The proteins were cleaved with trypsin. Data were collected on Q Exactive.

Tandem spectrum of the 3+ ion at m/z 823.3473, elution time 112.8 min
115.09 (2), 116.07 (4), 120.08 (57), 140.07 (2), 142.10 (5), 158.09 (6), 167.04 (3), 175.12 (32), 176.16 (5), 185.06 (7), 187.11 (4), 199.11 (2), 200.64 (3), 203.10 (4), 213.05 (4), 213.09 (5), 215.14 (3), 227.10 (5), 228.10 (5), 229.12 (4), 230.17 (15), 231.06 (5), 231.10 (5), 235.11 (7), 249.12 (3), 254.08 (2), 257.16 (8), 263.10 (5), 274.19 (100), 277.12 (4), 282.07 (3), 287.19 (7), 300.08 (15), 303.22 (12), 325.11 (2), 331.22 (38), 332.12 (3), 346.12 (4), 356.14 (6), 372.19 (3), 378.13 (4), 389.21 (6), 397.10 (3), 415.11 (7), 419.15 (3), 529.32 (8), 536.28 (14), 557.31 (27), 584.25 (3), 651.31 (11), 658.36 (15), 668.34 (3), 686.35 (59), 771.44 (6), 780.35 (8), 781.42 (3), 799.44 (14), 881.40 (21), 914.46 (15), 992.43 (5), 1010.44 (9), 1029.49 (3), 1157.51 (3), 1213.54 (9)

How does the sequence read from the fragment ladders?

The neutral mass calculated from the precursor m/z 823.3473 and charge 3+ is 2467.020 Da.

y-ion series, C-terminus onward, starting at 19.018 (water plus a proton):
y1 175.12: +156.10 = R
y2 274.19: +99.07 = V
y3 389.21: +115.02 = D
y4 536.28: +147.07 = F
y5 651.31: +115.03 = D
y6 780.35: +129.04 = E
y7 881.40: +101.05 = T
y8 1010.44: +129.04 = E
y9 1157.51: +147.07 = F
Gap between the last y ion and the whole peptide (MH+): 1310.52 = a gap, left open

b series, N-terminal end first, starting from the mass of a proton (1.007):
b1 331.22: +330.21 = T with the terminal +229.16
b3 557.31: +226.09 = perhaps E + P (order unknown)
b4 686.35: +129.04 = E
b5 799.44: +113.09 = L/I
b6 914.46: +115.02 = D
b7 1029.49: +115.03 = D

Across the two ladders, b 1029.49 to the complement of y 1157.51: 282.03 = a gap, left open

These steps get as far as (tmt)-T{226.09}ELDD{282.03}FETEDFDVR, leaving the gaps open. L = Leu or Ile.

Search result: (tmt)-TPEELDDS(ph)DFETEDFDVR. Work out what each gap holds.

226.09 = PE (calculated 226.095)
282.03 = S(ph)D (calculated 282.025)
Calculated mass 2467.015 Da; observed 2467.020 Da.

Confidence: very strong
Fragment matches: y1 175.12 | y2 274.19 | y3 389.21 | y4 536.28 | y5 651.31 | y6 780.35 | y7 881.40 | y8 1010.44 | y9 1157.51 | b1 331.22 | b3 557.31 | b4 686.35 | b5 799.44 | b6 914.46 | b7 1029.49 | y1-NH3 158.09 | y2-NH3 257.16 | y3-NH3 372.19 | y8-H2O 992.43 | b4-H2O 668.34 | b5-H2O 781.42 | b9-H3PO4 1213.54 | a1 303.22 | a3 529.32 | a4 658.36 | a5 771.44 | internal-PE-CO 199.11 | internal-ET-CO 203.10 | internal-ET-H2O 213.09 | internal-PE 227.10 | internal-LD 229.12 | internal-DD 231.06 | internal-ET 231.10 | internal-DF-CO 235.11 | internal-FE-CO 249.12 | internal-DF 263.10 | internal-FE 277.12 | internal-TED 346.12 | internal-PEE 356.14 | internal-DFD 378.13 | internal-PEELD 584.25 | imm F 120.08 | intact tag 230.17